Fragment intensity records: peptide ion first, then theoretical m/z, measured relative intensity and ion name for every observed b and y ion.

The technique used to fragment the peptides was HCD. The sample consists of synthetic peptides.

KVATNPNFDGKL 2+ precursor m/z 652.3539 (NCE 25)
132.102;7.5% = y1+
228.171;35.0% = b2+
260.197;22.5% = y2+
299.208;27.5% = b3+
317.218;100.0% = y3+
400.255;22.5% = b4+
432.245;22.5% = y4+
514.298;47.5% = b5+
579.314;20.0% = y5+
586.807;42.5% = b11++
693.357;5.0% = y6+
725.394;17.5% = b7+
790.409;92.6% = y7+
872.462;25.0% = b8+
904.452;25.0% = y8+
987.489;87.5% = b9+
1005.500;32.5% = y9+
1044.511;45.0% = b10+
1076.537;97.5% = y10+
1172.606;5.0% = b11+
1175.605;37.5% = y11+

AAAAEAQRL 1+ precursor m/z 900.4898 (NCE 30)
143.081;7.4% = b2+
214.119;25.9% = b3+
285.156;25.9% = b4+
288.203;7.4% = y2+
414.198;40.7% = b5+
416.262;11.1% = y3+
485.235;33.3% = b6+
487.299;100.0% = y4+
613.294;14.8% = b7+
687.378;7.4% = y6+
758.416;7.4% = y7+
769.395;55.6% = b8+

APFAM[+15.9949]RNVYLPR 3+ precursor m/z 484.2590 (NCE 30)
169.097;12.0% = b2+
175.119;3.0% = y1+
272.172;6.0% = y2+
316.166;3.0% = b3+
385.256;6.0% = y3+
452.229;1.0% = b8++
459.269;3.0% = y7++
532.787;9.0% = y8++
548.319;17.0% = y4+
568.306;49.0% = y9++
641.840;100.0% = y10++
647.388;2.0% = y5+
690.366;20.0% = y11++
761.430;2.0% = y6+

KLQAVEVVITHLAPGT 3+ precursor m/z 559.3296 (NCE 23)
120.066;3.0% = y1+
274.140;45.0% = y3+
434.269;1.0% = b8++
609.864;4.0% = b11++
666.406;13.0% = b12++
669.393;3.0% = b6+
696.367;2.0% = y7+
701.924;100.0% = b13++
768.461;5.0% = b7+
778.962;7.0% = b15++
809.452;3.0% = y8+
867.530;2.0% = b8+

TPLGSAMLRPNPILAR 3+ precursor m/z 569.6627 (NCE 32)
175.119;4.0% = y1+
199.108;10.0% = b2+
312.192;5.0% = b3+
369.213;2.0% = b4+
525.333;3.0% = y9++
590.853;6.0% = y10++
626.371;10.0% = y11++
669.887;19.0% = y12++
698.398;100.0% = y13++
754.940;62.0% = y14++
780.473;4.0% = y7+
803.466;7.0% = y15++

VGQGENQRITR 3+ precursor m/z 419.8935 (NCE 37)
157.097;10.0% = b2+
175.119;35.0% = y1+
273.180;2.0% = y4++
276.167;14.0% = y2+
337.209;4.0% = y5++
389.251;15.0% = y3+
394.230;18.0% = y6++
458.752;3.0% = y7++
487.262;39.0% = y8++
542.281;6.0% = b10++
551.292;19.0% = y9++
579.802;100.0% = y10++
973.517;2.0% = y8+

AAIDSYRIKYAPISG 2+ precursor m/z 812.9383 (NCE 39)
143.081;90.0% = b2+
163.071;42.0% = y2+
256.166;31.0% = b3+
276.155;22.0% = y3+
371.193;24.0% = b4+
373.208;94.0% = y4+
444.245;16.0% = y5+
458.225;14.0% = b5+
591.319;13.0% = b10++
621.288;6.0% = b6+
626.838;23.0% = b11++
627.846;5.0% = y11++
675.364;7.0% = b12++
735.404;6.0% = y7+
777.389;100.0% = b7+
890.473;27.0% = b8+
1004.589;8.0% = y9+
1018.568;84.0% = b9+
1167.652;9.0% = y10+
1181.631;73.0% = b10+
1252.668;81.0% = b11+
1254.684;22.0% = y11+
1369.711;39.0% = y12+
1482.795;8.0% = y13+